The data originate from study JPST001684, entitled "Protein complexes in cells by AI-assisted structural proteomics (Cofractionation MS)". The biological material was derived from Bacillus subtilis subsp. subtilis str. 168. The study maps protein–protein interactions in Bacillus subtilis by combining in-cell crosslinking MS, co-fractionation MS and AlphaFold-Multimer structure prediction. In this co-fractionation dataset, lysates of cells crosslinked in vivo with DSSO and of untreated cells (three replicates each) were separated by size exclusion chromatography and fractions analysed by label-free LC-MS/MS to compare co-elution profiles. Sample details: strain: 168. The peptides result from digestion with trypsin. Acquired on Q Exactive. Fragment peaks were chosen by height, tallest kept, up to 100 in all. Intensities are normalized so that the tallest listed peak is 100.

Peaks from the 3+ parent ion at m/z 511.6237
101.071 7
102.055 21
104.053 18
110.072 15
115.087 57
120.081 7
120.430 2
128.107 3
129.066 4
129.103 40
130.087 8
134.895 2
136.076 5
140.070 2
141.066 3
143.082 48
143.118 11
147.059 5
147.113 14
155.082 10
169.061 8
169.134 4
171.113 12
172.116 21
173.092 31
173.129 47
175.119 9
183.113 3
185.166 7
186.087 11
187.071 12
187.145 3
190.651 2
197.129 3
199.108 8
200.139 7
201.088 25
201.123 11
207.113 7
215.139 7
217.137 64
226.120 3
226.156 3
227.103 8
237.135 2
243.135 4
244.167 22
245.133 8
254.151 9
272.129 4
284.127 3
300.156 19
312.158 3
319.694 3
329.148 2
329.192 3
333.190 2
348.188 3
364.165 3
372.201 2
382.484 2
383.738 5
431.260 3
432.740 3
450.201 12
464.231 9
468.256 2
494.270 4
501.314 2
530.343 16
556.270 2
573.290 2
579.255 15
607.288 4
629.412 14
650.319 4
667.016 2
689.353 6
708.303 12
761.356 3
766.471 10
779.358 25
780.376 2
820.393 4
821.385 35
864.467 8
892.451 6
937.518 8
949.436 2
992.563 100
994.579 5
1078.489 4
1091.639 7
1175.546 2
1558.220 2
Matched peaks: E immonium 102.06 | H immonium 110.07 | a2 115.09 | y1-H2O 129.10 | y1-NH3 130.09 | b2 143.08 | y1 147.11 | b3 272.13 | int. EGI 300.16 | b4 329.15 | int. PEH 364.17 | y6++ 383.74 | y4 530.34 | y5 629.41 | y6 766.47 | y8 992.56 | y9 1091.64
Best match: AAEGIVPEHVLNRK (99%)
PTMs: none
Monoisotopic mass: 1531.8471 Da
Matched intensity: 37%
Bond coverage: 9 of 13
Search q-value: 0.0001
Protein match: Asparagine synthetase [glutamine-hydrolyzing] 1 (asnB, P54420)
Residues: 530-543
Taxon: Bacillus subtilis
Precursor neutral mass: 1531.849 Da
Order taken from the database: P7-E8, L11-R13